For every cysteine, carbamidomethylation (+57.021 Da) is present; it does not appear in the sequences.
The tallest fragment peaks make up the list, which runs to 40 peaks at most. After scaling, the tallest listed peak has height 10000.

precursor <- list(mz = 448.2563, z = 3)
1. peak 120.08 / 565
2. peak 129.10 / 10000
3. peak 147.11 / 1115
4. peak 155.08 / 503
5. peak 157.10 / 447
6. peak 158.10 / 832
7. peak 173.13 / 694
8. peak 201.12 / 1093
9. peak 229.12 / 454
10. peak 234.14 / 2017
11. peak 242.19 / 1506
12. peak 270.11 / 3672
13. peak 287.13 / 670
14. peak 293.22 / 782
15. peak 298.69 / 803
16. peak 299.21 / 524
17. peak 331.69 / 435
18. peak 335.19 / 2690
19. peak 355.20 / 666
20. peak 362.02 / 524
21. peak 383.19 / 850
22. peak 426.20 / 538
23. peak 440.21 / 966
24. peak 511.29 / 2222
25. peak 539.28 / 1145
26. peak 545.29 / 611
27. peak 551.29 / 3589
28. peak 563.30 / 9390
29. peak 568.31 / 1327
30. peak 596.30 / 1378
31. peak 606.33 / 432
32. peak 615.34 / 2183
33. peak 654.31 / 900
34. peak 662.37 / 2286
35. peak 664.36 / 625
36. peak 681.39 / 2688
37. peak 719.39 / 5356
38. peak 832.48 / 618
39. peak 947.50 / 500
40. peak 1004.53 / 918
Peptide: IKPGDLGVDLTSK - 99%
Chemical formula: C59H103N15O20
Calculated mass: 1341.7504 Da
Precursor mass error: -2.5 ppm
Matched intensity: 85%
Cleavages seen: 11 of 12
Protein's organism: Homo sapiens
Neutral mass: 1341.747 Da
Order taken from the database: D9-L10
Identified fragments:
- y(1)-H2O, 129.10
- y(1), 147.11
- int. PG, 155.08
- int. GV, 157.10
- int. DL-CO, 201.12
- int. DL, 229.12
- y(2), 234.14
- b(2), 242.19
- int. PGD, 270.11
- y(6)++, 331.69
- y(3), 335.19
- int. PGDL, 383.19
- int. PGDLG, 440.21
- b(5), 511.29
- int. PGDLGV, 539.28
- y(5)-H2O, 545.29
- y(11)++, 551.29
- y(5), 563.30
- y(12)-H2O++, 606.33
- y(12)++, 615.34
- y(6), 662.37
- b(7)-NH3, 664.36
- b(7), 681.39
- y(7), 719.39
- y(8), 832.48
- y(9), 947.50
- y(10), 1004.53

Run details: The sample was obtained from Homo sapiens. Experimental condition: clinical group: histologically normal; time: adult; material: liver; extract: basic reversed-phase peptide fractionation; method: basic reversed-phase fractionation, LTQ Orbitrap Velos; fraction: 23. Method used for fragmentation: HCD.